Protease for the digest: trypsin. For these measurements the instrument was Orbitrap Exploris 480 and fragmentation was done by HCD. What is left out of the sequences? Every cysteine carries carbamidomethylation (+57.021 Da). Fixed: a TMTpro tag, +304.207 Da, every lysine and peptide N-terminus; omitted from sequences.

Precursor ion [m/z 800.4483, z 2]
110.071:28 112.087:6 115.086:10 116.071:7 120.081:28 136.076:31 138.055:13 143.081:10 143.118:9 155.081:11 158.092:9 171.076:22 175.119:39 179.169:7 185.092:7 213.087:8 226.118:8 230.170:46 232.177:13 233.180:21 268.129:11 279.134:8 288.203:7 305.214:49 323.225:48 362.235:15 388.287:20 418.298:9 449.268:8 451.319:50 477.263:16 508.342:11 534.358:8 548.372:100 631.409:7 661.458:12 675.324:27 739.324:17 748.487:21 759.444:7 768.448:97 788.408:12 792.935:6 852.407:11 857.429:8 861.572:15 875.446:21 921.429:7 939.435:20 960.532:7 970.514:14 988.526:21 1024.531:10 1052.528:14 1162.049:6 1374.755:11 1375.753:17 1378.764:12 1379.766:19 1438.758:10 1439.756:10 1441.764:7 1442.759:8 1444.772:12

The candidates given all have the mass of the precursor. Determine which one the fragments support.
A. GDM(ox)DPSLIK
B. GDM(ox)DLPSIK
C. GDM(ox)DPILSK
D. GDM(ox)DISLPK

The answer is D.

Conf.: 99%
Fragment matches:
ion	m/z
y(2)	548.37
parent-CH4SO²⁺	768.45
y(1)	451.32
whole tag	305.21
b(4)-CH4SO	675.32
b(6)-CH4SO	875.45
b(7)-CH4SO	988.53
y(4)	748.49
b(6)	939.44
b(4)	739.32
b(2)	477.26
b(1)	362.24
y(5)	861.57
b(7)	1052.53
b(5)-CH4SO	788.41
y(3)	661.46
b(5)	852.41
a(7)	1024.53
a(2)	449.27
b(6)-H2O	921.43